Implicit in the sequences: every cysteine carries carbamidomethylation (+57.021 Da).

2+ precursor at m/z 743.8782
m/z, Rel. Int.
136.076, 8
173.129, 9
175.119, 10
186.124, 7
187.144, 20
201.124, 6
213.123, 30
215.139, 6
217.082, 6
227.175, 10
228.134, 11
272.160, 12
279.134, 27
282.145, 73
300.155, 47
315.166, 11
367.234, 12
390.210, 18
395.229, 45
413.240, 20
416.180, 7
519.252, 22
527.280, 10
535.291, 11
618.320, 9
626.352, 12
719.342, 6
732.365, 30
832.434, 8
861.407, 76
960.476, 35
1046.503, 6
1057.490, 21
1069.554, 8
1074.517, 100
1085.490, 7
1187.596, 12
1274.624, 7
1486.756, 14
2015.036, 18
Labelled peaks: 173.129: int. SI-CO, 175.119: y1, 201.124: int. SI, 213.123: b2, 228.134: int. IN, 272.160: a3, 282.145: b3-H2O, 300.155: b3, 315.166: int. SIN, 390.210: y3, 395.229: b4-H2O, 413.240: b4, 519.252: y4, 527.280: b5, 618.320: y5, 626.352: b6, 732.365: y6, 861.407: y7, 960.476: y8, 1057.490: y9-NH3, 1074.517: y9, 1187.596: y10, 1274.624: y11, 1486.756: precursor
Proposed peptide: (+27.99)-LASINVENVETNR [90%]
Mods: formylation on the N-terminus; Formula: C61H103N19O24; Calculated monoisotopic mass: 1485.7423 Da; Precursor error: -0.3 ppm; Cleavages seen: 10 of 12

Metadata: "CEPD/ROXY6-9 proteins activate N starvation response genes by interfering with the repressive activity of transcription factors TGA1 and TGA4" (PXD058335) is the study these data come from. Organism(s): Arabidopsis thaliana. The sample: strain: Col-0; material: root; treatment: biotin 150 µM, 1 h; extract: streptavidin pull-down of biotinylated proteins. Digestion enzyme: trypsin. Spectrometer: Q Exactive HF. Processing: isotope clusters collapsed and converted to charge 1; other peaks left as measured.